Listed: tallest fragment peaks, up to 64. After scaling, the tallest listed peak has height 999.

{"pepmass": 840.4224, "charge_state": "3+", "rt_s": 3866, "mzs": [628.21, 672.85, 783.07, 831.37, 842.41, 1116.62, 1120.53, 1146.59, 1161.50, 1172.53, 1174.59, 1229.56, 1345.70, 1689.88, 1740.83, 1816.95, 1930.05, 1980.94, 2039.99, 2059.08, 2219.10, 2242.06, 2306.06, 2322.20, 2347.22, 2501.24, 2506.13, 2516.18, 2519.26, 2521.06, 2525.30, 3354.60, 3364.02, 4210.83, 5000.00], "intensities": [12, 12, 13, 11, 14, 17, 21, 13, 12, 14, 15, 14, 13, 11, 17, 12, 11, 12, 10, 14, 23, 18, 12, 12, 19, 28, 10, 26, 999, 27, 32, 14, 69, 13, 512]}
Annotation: y(9) at 1116.62, y(15) at 1816.95, y(16) at 1930.05, y(17) at 2059.08, y(18) at 2219.10, y(19) at 2347.22, y(19)(3+) at 783.07, b(7) at 831.37, b(10) at 1161.50, b(18) at 2039.99, p at 2519.26
Suggested sequence: GDKC(+57.02)ELQC(+57.02)AVNKPNIALQWFK (0.90)
PTMs: carbamidomethylation on C4 and carbamidomethylation on C8; Formula: C111H175N31O32S2; Calculated mass: 2518.2461 Da; Cleavages seen: 9 of 20; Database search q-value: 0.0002; Observed mass: 2518.245 Da; Residues the ladder does not order: G1-D2, C8-V10, N11-K12, P13-Q18, W19-K21

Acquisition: Organism of origin: Adineta vaga. Experimental condition: material: whole animal soluble protein extract. Enzyme: trypsin. Instrument = timsTOF Pro.